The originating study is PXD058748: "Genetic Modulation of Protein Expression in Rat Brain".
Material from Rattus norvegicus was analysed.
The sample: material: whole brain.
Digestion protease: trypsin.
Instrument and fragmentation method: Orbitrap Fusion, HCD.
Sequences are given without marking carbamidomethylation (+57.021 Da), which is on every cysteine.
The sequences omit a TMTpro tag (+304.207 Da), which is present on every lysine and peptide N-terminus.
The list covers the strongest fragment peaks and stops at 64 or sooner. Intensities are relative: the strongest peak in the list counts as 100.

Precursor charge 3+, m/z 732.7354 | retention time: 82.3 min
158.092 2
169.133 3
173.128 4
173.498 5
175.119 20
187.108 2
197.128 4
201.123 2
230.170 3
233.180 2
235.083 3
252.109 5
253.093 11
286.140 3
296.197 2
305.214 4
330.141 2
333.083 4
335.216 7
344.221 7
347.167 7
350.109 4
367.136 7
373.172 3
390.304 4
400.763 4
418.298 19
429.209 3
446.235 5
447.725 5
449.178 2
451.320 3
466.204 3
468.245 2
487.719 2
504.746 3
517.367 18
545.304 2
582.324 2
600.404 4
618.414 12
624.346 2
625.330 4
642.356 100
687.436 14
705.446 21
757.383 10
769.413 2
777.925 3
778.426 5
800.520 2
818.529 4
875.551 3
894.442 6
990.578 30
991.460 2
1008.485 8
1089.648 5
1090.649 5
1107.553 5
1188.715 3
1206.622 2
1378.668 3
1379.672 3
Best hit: LVTSIGDVVNHDPVVGDR
Posterior probability: 99%
Molecular formula: C89[13C]7H159N25[15N]2O31
Cleavages seen: 16 of 17
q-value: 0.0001
Protein match: Glycogen phosphorylase, brain form (Pygb, P53534)
Protein positions: 623-640
Taxon: Rattus norvegicus
Order not shown by the fragments: G16-D17
Ions assigned:
158.092 2 y1-17
169.133 3 internal-PV-28
173.128 4 internal-VT-28
173.498 5 none
175.119 20 y1
187.108 2 none
197.128 4 internal-PV
201.123 2 internal-VT
230.170 3 none
233.180 2 none
235.083 3 none
252.109 5 internal-NH
253.093 11 internal-HD
286.140 3 internal-IGD
296.197 2 internal-PVV
305.214 4 whole tag
330.141 2 y3-17
333.083 4 none
335.216 7 none
344.221 7 none
347.167 7 y3
350.109 4 none
367.136 7 internal-NHD
373.172 3 internal-SIGD
390.304 4 a1
400.763 4 none
418.298 19 b1
429.209 3 y4-17
446.235 5 y4
447.725 5 y8^2
449.178 2 none
451.320 3 none
466.204 3 internal-VNHD
468.245 2 internal-PVVGD
487.719 2 none
504.746 3 y9^2
517.367 18 b2
545.304 2 y5
582.324 2 none
600.404 4 b3-18
618.414 12 b3
624.346 2 y6-18
625.330 4 y6-17
642.356 100 y6
687.436 14 b4-18
705.446 21 b4
757.383 10 y7
769.413 2 b12-17^2
777.925 3 b12^2
778.426 5 b12^2 isotope
800.520 2 b5-18
818.529 4 b5
875.551 3 b6
894.442 6 y8
990.578 30 b7
991.460 2 y9-17
1008.485 8 y9
1089.648 5 b8
1090.649 5 b8 isotope
1107.553 5 y10
1188.715 3 b9
1206.622 2 y11
1378.668 3 y13
1379.672 3 y13 isotope